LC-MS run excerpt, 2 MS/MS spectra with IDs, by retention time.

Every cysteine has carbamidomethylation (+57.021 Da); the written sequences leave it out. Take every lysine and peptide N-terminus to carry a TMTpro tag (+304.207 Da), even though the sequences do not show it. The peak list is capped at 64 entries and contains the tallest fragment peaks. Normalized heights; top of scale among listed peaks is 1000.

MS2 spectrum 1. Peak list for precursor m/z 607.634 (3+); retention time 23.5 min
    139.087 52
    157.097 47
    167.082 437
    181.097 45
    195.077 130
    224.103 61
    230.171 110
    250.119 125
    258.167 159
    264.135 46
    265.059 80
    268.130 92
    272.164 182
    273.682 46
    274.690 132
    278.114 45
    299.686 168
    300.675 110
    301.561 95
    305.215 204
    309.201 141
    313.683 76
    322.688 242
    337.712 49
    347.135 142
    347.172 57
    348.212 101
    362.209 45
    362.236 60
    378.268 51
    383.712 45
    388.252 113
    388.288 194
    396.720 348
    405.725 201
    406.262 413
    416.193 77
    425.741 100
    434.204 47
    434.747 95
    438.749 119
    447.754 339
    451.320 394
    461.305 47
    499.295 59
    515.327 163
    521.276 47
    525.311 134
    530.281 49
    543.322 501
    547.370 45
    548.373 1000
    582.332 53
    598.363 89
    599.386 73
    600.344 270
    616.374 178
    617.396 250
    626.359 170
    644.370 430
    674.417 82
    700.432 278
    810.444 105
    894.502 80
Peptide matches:
* THTPS[Phospho]PTS[Phospho]PK, 0.95
Intensity explained: 51%
Bond coverage: 5 of 9
Protein match: Adenylyl cyclase-associated protein 2 (Cap2, Q9CYT6)
Taxon: Mus musculus
Fragment assignments: 548.373 = y2, 543.322 = b2, 644.370 = b3, 406.262 = b1, 451.320 = y1, 617.396 = y3-98, 322.688 = b3^2, 305.215 = whole tag, 405.725 = b5-98^2, 272.164 = b2^2, 616.374 = a3, 626.359 = b3-18, 515.327 = a2, 309.201 = y3-98^2, 525.311 = b2-18, 274.690 = y2^2, 810.444 = b5-98, 265.059 = int. PS[Phospho], 313.683 = b3-18^2, 378.268 = a1, 362.209 = b4-18^2

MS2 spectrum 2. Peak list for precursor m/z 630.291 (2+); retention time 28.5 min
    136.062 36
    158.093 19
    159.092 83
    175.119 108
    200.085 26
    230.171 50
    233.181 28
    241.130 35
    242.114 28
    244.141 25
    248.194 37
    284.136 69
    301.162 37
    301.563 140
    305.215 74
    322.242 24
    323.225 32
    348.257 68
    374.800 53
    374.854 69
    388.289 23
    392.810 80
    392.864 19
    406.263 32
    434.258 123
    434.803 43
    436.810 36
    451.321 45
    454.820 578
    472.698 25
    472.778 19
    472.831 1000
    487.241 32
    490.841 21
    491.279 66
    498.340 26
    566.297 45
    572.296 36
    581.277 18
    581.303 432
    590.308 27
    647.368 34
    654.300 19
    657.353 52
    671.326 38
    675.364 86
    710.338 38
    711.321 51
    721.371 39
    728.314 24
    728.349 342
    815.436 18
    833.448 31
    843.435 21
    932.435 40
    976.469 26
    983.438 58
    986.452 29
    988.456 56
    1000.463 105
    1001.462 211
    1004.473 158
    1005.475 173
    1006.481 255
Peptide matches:
* EGPSWGS[Phospho]R, 0.95
Intensity explained: 29%
Bond coverage: 4 of 7
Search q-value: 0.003
Protein match: Voltage-gated potassium channel regulatory subunit KCNF1 (Kcnf1, Q7TSH7)
Taxon: Mus musculus
Fragment assignments: 581.303 = precursor-98^2, 728.349 = y7-98, 434.258 = b1, 175.119 = y1, 675.364 = b4, 159.092 = immonium W, 305.215 = whole tag, 491.279 = b2, 657.353 = b4-18, 671.326 = y6-98, 301.162 = y3-98, 647.368 = a4, 406.263 = a1, 487.241 = y4-98, 242.114 = int. GPS, 244.141 = y2-98, 843.435 = b5-18, 158.093 = y1-17

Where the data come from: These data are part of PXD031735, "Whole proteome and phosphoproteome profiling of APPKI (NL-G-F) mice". The origin of the sample is Mus musculus. Sample conditions: material: brain. The proteins had been digested by trypsin. Instrument used: Q Exactive HF. Fragmentation used: HCD.